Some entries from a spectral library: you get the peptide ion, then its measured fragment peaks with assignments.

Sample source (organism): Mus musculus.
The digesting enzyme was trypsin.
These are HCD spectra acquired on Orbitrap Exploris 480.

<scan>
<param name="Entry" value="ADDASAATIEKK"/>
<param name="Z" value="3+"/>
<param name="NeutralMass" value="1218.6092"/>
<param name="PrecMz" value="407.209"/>
<mzs>110.072 129.102 130.086 131.082 136.076 141.066 141.102 143.118 147.077 147.113 159.076 167.082 171.113 174.056 175.120 185.092 187.072 187.146 192.114 196.063 203.067 216.135 217.118 218.126 227.806 230.115 231.060 234.144 240.135 244.588 268.129 271.101 271.593 275.208 280.108 288.156 292.096 293.097 302.101 303.165 314.603 316.102 321.177 347.105 347.183 348.167 365.191 373.111 375.100 390.130 391.120 392.124 401.099 402.087 404.251 417.118 419.111 434.263 491.283 617.323 618.379 689.413 727.215 847.482</mzs>
<intensities>38 73 33 8 13 16 47 28 8 65 38 13 15 8 8 15 19 7 7 24 10 16 12 9 12 10 7 53 13 13 10 8 13 9 14 13 10 21 20 14 9 12 100 14 8 13 8 8 9 11 18 37 21 15 9 14 42 15 46 11 14 10 9 10</intensities>
<assignment>"" "y1-H2O" "y1-NH3" "" "" "" "" "" "" "y1" "a2" "" "" "" "" "" "b2" "" "" "" "" "" "" "" "" "" "" "" "" "" "" "" "" "y2" "" "" "" "" "b3" "" "" "" "" "" "" "" "" "" "" "" "" "" "" "" "y3" "" "" "" "" "" "y5" "y6" "" "y8"</assignment>
</scan>
How sure: almost certain, 99%

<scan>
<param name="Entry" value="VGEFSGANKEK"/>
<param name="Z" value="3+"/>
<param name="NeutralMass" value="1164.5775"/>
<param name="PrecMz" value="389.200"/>
<mzs>110.071 119.049 120.081 129.102 130.086 133.043 136.075 138.055 141.066 147.044 147.113 157.097 159.076 161.038 166.062 175.119 187.072 201.106 207.113 209.092 213.627 226.118 227.793 229.101 231.113 233.165 235.108 243.144 246.127 249.097 249.124 251.149 258.145 266.123 329.193 330.144 334.139 367.196 372.225 404.252 422.177 426.246 439.206 440.727 441.219 446.723 457.536 467.200 468.214 495.222 496.242 506.235 518.295 534.260 570.257 582.773 587.280 589.333 646.352 653.292 716.356 733.383 734.376 880.453</mzs>
<intensities>51 11 100 35 13 7 51 4 11 5 13 7 20 5 4 6 17 4 7 5 3 12 5 5 5 6 4 9 25 4 4 4 7 4 8 3 4 7 6 4 3 37 7 11 4 6 3 3 3 3 4 5 6 5 4 4 6 4 19 3 3 33 11 14</intensities>
<assignment>"" "" "imm(F)" "a2" "y1-NH3" "" "" "" "" "" "y1" "b2" "" "" "" "" "" "" "" "" "" "" "" "" "" "" "" "" "" "" "" "" "a3" "" "" "int(SGAN)" "int(GEF)" "y7(2+)" "" "y3" "" "" "" "y8(2+)" "" "" "" "" "" "" "y9-H2O(2+)" "" "y4" "" "" "" "" "y5" "y6" "" "y7-NH3" "y7" "" "y8"</assignment>
</scan>
How sure: almost certain, 99%